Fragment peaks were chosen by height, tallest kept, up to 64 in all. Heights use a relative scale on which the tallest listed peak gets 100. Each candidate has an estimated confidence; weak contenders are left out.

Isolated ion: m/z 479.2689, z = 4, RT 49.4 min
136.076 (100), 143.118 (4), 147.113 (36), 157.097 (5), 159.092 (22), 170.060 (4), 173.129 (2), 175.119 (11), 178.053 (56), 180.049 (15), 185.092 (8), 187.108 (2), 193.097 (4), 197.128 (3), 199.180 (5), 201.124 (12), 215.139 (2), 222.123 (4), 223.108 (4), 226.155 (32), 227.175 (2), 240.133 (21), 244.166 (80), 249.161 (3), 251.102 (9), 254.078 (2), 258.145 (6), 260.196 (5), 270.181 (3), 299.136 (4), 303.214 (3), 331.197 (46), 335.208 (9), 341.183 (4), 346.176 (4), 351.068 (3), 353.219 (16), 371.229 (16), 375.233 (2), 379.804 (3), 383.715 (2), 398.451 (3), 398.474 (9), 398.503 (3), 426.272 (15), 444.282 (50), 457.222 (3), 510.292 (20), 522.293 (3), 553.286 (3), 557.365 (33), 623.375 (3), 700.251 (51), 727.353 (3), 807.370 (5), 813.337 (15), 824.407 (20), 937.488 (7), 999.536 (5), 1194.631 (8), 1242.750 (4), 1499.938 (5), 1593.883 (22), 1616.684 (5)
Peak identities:
ion	m/z
y1 +K	147.113
y2 +P	244.166
y3 +S	331.197
y4 +L	444.282
y5 +I	557.365
b2 +EK	258.145
b3 +L	371.229
b11	1194.631
y2-H2O	226.155
y3-H2O^2	157.097
y4-H2O	426.272
y5-H2O^2	270.181
b2-H2O	240.133
b3-H2O	353.219
internal LS-CO	173.129
internal PS	185.092
internal IL-CO	199.180
internal LS	201.124
internal IL	227.175
internal PSN	299.136
immonium Y	136.076
immonium W	159.092
Matches:
#1 EKLPKPSNWGGYILSPK (prob. 99%)
Mods: none
Calculated mass: 1913.0411 Da
Mass error: +2.8 ppm
Cleavages seen: 8 of 16
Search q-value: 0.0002
From protein: pyridoxal 5'-phosphate synthase (PNPO, G4M1K6)
Protein's organism: Schistosoma mansoni

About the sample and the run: Sampled organism(s): Schistosoma mansoni. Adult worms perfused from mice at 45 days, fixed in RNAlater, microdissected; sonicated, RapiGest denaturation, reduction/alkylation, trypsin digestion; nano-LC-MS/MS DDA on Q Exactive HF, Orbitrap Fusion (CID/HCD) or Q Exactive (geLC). Experimental condition: material: esophageal fragment; time: adult, 45 days after mouse infection. Proteins were proteolysed with trypsin.